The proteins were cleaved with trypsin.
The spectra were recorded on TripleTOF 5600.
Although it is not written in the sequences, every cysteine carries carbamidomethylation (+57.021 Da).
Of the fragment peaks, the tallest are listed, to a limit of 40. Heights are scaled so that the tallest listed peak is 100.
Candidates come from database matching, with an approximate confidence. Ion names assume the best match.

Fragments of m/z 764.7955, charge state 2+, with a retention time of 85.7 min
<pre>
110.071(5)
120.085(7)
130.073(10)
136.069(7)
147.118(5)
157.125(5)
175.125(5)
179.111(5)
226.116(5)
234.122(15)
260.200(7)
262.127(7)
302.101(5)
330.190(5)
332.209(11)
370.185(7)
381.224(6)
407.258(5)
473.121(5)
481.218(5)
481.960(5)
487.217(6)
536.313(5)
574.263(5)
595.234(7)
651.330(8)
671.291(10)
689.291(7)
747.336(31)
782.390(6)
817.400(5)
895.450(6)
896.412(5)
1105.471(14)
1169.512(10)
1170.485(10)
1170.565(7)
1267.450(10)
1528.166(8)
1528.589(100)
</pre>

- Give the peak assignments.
  260.200 y2 +LK | 407.258 y3 +F | 536.313 y4 +E | 651.330 y5 +D | 782.390 y6 +M | 896.412 y7 +N | 1267.450 y10 +GS(+79.97)M(+15.99) | 1169.512 y10-98 | 234.122 a2

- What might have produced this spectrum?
  NFGS(+79.97)M(+15.99)NMDEFLK (prob. 95%)

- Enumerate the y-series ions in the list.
  y2, y3, y4, y5, y6, y7 and y10.